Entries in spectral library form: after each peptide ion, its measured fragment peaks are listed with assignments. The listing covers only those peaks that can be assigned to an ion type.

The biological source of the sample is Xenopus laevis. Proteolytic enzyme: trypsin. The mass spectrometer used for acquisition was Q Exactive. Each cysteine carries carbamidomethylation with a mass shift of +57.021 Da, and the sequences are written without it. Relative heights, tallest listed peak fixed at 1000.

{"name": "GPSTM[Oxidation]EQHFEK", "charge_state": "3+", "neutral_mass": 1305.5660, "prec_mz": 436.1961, "peaks": [[110.072, 85, "immonium H"], [120.081, 62, "immonium F"], [127.088, 1000, "a2"], [129.102, 371, "y1-H2O"], [130.087, 203, "y1-NH3"], [147.113, 251, "y1"], [155.082, 314, "b2"], [161.092, 79, "internal ST-CO"], [185.093, 53, "internal PS"], [189.088, 90, "internal ST"], [242.114, 80, "b3"], [258.144, 65, "y2-H2O"], [276.155, 78, "y2"], [417.187, 252, "y10+++"], [482.713, 194, "y7++"], [533.233, 88, "y8++"], [544.756, 207, "y9-CH4SO++"], [560.286, 78, "y4"], [576.749, 344, "y9++"], [817.386, 110, "y6"]]}
Probability: 99%